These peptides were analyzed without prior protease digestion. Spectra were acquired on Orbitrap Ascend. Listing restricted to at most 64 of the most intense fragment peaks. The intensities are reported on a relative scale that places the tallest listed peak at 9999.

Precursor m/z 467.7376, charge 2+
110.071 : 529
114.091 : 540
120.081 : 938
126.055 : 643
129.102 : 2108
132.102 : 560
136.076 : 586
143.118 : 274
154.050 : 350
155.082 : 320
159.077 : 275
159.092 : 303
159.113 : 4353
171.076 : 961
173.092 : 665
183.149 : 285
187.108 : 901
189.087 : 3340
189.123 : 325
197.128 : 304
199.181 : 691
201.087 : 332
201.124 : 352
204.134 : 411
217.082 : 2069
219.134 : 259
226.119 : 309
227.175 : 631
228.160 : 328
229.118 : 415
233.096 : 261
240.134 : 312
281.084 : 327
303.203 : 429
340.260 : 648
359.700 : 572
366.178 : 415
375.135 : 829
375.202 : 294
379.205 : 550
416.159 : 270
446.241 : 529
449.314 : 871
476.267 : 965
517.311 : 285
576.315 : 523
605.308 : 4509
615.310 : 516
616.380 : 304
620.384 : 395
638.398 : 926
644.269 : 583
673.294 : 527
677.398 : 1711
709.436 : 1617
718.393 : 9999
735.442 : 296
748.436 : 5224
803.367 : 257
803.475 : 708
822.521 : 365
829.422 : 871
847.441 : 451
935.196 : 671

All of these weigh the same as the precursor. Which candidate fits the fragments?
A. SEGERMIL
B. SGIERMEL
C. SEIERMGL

C. Matched b and y ions stand at 6 for A, 3 for B and 10 for C.

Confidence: 0.99
Labelled peaks: 114.091 (y1-H2O); 132.102 (y1); 189.087 (a2); 189.123 (y2); 217.082 (b2); 359.700 (y6++); 476.267 (y4); 605.308 (y5); 615.310 (b5); 718.393 (y6); 803.367 (b7); 829.422 (y7-H2O); 847.441 (y7)